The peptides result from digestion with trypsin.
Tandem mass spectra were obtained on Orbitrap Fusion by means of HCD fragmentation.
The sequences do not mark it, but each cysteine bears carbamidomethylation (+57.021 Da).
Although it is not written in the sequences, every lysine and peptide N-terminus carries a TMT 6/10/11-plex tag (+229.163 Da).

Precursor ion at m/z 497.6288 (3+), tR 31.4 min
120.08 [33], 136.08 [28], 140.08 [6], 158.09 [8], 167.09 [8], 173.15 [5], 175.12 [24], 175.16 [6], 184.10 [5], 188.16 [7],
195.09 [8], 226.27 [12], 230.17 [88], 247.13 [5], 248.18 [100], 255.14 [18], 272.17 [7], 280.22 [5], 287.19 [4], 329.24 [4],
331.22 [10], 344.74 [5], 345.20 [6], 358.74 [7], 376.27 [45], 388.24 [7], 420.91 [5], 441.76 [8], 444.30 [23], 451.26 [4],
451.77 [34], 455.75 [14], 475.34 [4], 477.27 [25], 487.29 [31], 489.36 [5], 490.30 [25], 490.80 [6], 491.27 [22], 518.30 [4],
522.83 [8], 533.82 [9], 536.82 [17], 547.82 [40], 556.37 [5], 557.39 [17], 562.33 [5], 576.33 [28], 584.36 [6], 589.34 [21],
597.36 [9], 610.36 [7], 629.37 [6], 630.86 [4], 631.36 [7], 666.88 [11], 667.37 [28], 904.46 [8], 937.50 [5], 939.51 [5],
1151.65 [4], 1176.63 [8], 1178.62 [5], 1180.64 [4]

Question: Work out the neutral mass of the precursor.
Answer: Applying (m/z − 1.00728) × 3 yields 1489.865 Da.

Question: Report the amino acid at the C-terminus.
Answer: Arginine, i.e. R.

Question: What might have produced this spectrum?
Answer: KEADAVFPR - 0.99

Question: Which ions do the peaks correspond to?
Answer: cleaved tag (230.17), b4²⁺ (451.77), immonium F (120.08), b5²⁺ (487.29), y1 (175.12), y5 (589.34), y2-NH3 (255.14), b6²⁺ (536.82), y1-NH3 (158.09), y8 (904.46), b2²⁺ (358.74), b7²⁺ (610.36), y2 (272.17), y4 (518.30)

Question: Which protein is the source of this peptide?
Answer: MARVEL domain-containing protein 2 (MARVELD2, Q8N4S9), residues 148 to 156.

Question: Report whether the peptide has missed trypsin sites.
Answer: 1, after K1.